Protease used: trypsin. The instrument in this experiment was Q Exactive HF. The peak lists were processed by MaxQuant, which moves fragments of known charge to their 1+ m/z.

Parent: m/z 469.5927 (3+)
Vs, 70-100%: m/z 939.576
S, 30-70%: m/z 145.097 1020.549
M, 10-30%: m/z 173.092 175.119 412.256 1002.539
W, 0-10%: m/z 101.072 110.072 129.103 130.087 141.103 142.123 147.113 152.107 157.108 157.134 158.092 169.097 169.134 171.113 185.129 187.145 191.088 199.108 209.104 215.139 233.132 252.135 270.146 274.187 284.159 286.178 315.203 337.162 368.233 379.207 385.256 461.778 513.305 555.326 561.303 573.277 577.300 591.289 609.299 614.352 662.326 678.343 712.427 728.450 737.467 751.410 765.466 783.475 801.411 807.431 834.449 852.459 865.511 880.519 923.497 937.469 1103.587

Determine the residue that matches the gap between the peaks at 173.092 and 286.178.
A gap of 113.086 fits leucine or isoleucine (L/I), residue mass 113.084.

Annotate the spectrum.
ion	m/z
y1	147.113
y3	315.203
y4	412.256
y5	513.305
y6	614.352
y7	751.410
y8	852.459
y9	923.497
y10	1020.549
y11²⁺	561.303
b2	173.092
b3	286.178
y1-H2O	129.103
y1-NH3	130.087
y8-H2O	834.449
y10-H2O	1002.539
y11-H2O	1103.587
a2	145.097
int(PA-CO)	141.103
int(AL-CO)	157.134
int(PA)	169.097
int(TP-CO)	171.113
int(AL)	185.129
int(LT-CO)	187.145
int(TP)	199.108
int(LT)	215.139
int(TPA-H2O)	252.135
int(TPA)	270.146
int(PATHTT)	609.299
H immonium	110.072

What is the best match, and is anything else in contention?
TALTPATHTTPPAK
Estimated confidence: 99%

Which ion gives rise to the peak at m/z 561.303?
m/z 561.303, ion y11²⁺, the last 11 residues (TPATHTTPPAK), charge 2+.

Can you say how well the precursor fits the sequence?
The calculated m/z is 469.5928, so the error is -0.2 ppm.

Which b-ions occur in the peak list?
b2 and b3.